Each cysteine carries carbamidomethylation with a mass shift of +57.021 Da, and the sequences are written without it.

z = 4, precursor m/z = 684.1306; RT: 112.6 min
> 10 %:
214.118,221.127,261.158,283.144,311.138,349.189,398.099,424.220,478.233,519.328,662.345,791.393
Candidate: YFLAPGSNIQEAIKNLDLNIPFKK
Probability: 60%
Precursor neutral mass: 2732.493 Da
Peaks accounted for: 311.138 -> b2; 283.144 -> a2; 519.328 -> y4; 424.220 -> b3; 261.158 -> int. FL

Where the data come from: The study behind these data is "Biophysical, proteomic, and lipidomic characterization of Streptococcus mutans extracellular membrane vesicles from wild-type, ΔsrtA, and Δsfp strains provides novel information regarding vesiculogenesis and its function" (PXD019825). The sample was taken from Streptococcus mutans serotype C. Sample details: material: cytoplasmic membrane; medium: Terleckyj defined medium; genotype: sfp deletion. Cleaved with trypsin. Measurements were performed with Q Exactive HF as the instrument.